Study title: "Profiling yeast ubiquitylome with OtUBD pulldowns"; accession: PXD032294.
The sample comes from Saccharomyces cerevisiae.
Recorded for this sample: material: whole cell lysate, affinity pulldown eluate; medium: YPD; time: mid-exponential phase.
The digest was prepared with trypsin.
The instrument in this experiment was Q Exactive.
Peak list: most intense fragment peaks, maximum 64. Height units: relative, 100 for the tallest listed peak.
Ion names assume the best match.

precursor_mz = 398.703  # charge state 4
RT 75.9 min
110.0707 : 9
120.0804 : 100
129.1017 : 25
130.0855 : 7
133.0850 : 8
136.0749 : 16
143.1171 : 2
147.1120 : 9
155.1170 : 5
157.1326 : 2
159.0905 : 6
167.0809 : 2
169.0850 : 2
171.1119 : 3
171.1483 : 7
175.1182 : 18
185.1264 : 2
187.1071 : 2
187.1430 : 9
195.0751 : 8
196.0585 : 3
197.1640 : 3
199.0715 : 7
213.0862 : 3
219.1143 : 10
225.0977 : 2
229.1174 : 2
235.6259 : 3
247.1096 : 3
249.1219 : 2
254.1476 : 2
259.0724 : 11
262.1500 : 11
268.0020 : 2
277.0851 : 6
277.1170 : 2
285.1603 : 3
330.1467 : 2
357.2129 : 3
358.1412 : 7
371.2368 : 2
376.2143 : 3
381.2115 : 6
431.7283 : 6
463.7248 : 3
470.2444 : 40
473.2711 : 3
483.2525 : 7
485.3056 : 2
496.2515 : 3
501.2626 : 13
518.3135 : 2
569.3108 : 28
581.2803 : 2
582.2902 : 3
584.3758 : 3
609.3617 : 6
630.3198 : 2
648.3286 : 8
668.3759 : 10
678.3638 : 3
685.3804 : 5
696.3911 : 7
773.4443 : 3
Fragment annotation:
110.0707	H immonium
120.0804	F immonium
143.1171	internal VA-CO
171.1119	internal VA
175.1182	y1
219.1143	internal M(ox)V-CO
225.0977	internal HS
229.1174	internal LD
235.6259	y4 2+
247.1096	internal M(ox)V
249.1219	internal FE-CO
259.0724	internal EM(ox)-H2O
262.1500	y2
277.0851	internal EM(ox)
277.1170	internal FE
285.1603	y5 2+
357.2129	b3
463.7248	y8-H2O 2+
470.2444	y4
473.2711	a5
483.2525	b5-H2O
501.2626	b5
569.3108	y5
630.3198	b6-H2O
648.3286	b6
668.3759	y6
What it could be:
  KLDGSFEM(ox)VVAHSR [very strong]
Theoretical neutral mass: 1590.7824 Da | Share of listed intensity explained: 61% | Backbone bonds with an ion: 8 of 13 | Protein: NADPH--cytochrome P450 reductase (NCP1, P16603) | Organism: Saccharomyces cerevisiae